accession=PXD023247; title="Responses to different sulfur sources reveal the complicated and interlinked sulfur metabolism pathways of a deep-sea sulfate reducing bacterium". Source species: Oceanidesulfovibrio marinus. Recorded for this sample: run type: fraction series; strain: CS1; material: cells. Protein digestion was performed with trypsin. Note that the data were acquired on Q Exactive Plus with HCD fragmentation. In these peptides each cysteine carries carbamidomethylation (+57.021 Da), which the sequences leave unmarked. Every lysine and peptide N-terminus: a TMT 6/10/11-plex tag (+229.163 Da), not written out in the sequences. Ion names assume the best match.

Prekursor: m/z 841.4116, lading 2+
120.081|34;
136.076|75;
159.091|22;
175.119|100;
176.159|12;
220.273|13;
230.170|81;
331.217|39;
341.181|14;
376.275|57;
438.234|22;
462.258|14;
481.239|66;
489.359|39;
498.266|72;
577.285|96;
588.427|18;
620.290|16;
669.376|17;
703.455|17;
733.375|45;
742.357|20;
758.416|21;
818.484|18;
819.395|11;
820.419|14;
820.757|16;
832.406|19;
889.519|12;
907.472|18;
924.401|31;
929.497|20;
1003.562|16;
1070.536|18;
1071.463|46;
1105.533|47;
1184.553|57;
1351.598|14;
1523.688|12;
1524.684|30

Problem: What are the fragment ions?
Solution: y1+ = 175.119 | y4+ = 498.266 | y6+ = 758.416 | y9+ = 1105.533 | y11+ = 1351.598 | b1+ = 331.217 | b2+ = 462.258 | b3+ = 577.285 | b6+ = 924.401 | b7+ = 1071.463 | b8+ = 1184.553 | y4-NH3+ = 481.239 | precursor-H2O++ = 832.406 | Imm-F = 120.081 | cleaved tag = 230.170

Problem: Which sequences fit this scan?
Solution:
* TMDMSEFLPPER	99%